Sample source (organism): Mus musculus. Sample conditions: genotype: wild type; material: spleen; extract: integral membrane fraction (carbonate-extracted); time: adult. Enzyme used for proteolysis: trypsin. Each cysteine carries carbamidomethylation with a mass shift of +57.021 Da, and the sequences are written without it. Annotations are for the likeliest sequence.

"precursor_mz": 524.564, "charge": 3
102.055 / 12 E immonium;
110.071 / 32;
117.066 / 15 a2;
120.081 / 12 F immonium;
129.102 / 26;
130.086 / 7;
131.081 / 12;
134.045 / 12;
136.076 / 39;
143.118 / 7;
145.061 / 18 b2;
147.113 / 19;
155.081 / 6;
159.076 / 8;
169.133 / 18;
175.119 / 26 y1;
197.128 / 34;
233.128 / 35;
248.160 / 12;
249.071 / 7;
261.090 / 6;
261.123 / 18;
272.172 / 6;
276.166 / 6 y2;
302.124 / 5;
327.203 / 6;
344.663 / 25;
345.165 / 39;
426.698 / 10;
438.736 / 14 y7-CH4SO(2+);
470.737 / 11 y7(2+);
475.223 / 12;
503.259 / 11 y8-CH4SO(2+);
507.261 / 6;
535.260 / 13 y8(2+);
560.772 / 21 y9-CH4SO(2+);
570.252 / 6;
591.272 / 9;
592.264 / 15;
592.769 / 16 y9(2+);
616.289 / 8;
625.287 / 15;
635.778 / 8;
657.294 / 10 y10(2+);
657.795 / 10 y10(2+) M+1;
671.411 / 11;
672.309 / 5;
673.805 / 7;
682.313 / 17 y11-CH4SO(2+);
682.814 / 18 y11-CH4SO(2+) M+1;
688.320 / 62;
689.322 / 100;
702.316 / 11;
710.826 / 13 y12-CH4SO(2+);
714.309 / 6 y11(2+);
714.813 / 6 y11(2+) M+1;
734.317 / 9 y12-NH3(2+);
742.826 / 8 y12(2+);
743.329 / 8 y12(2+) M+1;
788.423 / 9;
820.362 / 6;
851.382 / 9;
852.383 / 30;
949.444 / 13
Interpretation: SGNEDEFRDM(+15.99)VTR, probability 90%
Matched intensity: 28%
Neutral mass: 1570.670 Da
Residues the ladder does not order: F7-V11